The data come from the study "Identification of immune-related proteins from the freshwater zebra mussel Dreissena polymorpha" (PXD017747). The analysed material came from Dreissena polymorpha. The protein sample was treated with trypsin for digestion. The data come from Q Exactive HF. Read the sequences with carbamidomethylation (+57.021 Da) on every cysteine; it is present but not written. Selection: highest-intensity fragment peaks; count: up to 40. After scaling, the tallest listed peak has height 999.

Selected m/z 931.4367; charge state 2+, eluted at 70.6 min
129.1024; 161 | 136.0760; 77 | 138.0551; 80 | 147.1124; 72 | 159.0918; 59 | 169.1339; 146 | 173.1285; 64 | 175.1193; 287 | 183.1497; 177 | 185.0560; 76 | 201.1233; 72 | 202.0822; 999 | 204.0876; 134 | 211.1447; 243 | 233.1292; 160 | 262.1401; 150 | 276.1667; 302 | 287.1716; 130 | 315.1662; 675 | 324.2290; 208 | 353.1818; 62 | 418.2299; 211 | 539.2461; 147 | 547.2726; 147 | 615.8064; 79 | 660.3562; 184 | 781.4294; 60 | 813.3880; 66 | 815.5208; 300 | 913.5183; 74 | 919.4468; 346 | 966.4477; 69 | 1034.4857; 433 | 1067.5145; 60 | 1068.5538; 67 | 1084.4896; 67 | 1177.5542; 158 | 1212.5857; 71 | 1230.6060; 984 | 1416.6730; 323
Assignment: SNLMGEPVN[Deamidated]CVLEGVDK (0.99)
PTMs: deamidation on N9
Precursor error: -0.5 ppm
Explained intensity: 57%
Fragment matches:
y(1)	147.1124
y(2)	262.1401
y(4)	418.2299
y(5)	547.2726
y(6)	660.3562
y(9)	1034.4857
y(11)	1230.6060
y(11)++	615.8064
y(13)	1416.6730
b(2)	202.0822
b(3)	315.1662
y(1)-H2O	129.1024
y(11)-H2O	1212.5857
b(2)-NH3	185.0560
a(3)	287.1716